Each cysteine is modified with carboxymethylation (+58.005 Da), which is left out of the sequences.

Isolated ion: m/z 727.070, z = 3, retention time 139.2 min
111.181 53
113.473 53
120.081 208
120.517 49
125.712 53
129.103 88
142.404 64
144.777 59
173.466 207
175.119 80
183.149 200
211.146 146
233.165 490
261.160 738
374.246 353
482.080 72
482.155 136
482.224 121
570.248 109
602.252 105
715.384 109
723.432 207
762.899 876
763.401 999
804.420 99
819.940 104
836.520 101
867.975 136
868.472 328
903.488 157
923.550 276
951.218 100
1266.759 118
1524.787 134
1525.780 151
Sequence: LFLAPLPCTELSLGQHLLR, 90%
Modifications: only the fixed ones
Molecular formula: C100H163N25O27S
Intensity explained: 74%
Observed mass: 2178.188 Da
Annotated peaks: 120.081 imm(F), 175.119 y1, 183.149 internal PL-CO, 211.146 internal PL, 233.165 a2, 261.160 b2, 374.246 b3, 602.252 internal PCTEL, 723.432 y6, 762.899 y13++, 763.401 y13++ isotope, 836.520 y7, 867.975 y15++, 903.488 y16++, 923.550 y8, 1524.787 y13, 1525.780 y13 isotope

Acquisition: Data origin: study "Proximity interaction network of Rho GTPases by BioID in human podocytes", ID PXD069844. The sample under study is from Homo sapiens. Sample details: material: immortalized podocytes, streptavidin pulldown; treatment: BioID bait Rac1; genotype: nucleotide-free mutant. The protease here was trypsin. Mass spectrometer used: Orbitrap Fusion.